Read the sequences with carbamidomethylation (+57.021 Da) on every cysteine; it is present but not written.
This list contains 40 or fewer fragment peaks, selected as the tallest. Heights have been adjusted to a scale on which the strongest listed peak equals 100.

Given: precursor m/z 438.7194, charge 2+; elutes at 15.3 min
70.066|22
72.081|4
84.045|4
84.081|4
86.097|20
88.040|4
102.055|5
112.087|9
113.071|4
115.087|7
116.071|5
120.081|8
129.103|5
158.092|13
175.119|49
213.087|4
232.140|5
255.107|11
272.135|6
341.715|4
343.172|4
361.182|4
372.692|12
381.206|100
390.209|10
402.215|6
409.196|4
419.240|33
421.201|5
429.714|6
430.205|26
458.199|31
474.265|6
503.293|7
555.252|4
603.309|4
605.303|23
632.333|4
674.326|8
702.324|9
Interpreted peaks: immonium P = 70.066, immonium E-H2O = 84.045, a1 = 88.040, immonium E = 102.055, immonium R-NH3 = 112.087, immonium F = 120.081, y1-NH3 = 158.092, y1 = 175.119, b2-NH3 = 255.107, b2 = 272.135, int RGE = 343.172, y6-NH3++ = 372.692, y6++ = 381.206, y3-NH3 = 402.215, y3 = 419.240, prec-H2O++ = 429.714, prec-NH3++ = 430.205, b4 = 458.199, b5 = 555.252, y5 = 605.303, a6 = 674.326, b6 = 702.324
Suggested sequence: DRGEPFR - 99%
Modifications: none
Molecular formula: C37H57N13O12
Calculated mass: 875.4250 Da
Error: -0.8 ppm
Share of listed intensity explained: 79%
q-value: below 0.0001
Species: Frankia alni
Stretches of unproven order: G3-E4

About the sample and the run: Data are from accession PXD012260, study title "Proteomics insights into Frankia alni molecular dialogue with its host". The origin of the sample is Frankia alni ACN14a. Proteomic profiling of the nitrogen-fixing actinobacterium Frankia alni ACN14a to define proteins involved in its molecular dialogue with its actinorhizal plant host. Conditions of this sample: strain: ACN14a. Digest: trypsin. Acquisition was done on Q Exactive.